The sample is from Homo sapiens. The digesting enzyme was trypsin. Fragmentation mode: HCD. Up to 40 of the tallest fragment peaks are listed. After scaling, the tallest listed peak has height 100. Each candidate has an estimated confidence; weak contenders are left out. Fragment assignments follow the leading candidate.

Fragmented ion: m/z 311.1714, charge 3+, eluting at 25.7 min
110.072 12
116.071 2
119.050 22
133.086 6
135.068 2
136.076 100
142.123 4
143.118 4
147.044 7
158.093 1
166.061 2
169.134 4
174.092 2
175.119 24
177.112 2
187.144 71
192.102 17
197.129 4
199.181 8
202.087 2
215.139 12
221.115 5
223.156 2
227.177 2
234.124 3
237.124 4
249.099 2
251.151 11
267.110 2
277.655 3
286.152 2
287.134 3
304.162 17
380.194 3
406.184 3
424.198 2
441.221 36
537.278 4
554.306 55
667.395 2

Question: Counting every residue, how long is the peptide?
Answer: A total of 7 residues.

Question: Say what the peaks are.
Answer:
- immonium H, 110.07
- immonium Y, 136.08
- y1-NH3, 158.09
- y1, 175.12
- internal TI-CO, 187.14
- internal TI-H2O, 197.13
- internal IL-CO, 199.18
- internal TI, 215.14
- y3++, 221.12
- internal LH-CO, 223.16
- internal IL, 227.18
- a2, 237.12
- internal LH, 251.15
- internal HQ(+0.98), 267.11
- y4++, 277.66
- y2-H2O, 286.15
- y2-NH3, 287.13
- y2, 304.16
- internal LHQ(+0.98), 380.19
- y3-NH3, 424.20
- y3, 441.22
- y4-NH3, 537.28
- y4, 554.31
- y5, 667.40

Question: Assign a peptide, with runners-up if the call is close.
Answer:
1. YTILHQ(+0.98)R, near certain

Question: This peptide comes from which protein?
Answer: DNA polymerase epsilon subunit 2 (POLE2, P56282), residues 134 to 140.

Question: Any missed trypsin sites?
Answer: None present.

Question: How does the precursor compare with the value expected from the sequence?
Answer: theoretical_mz=311.1714; error=+0.1 ppm.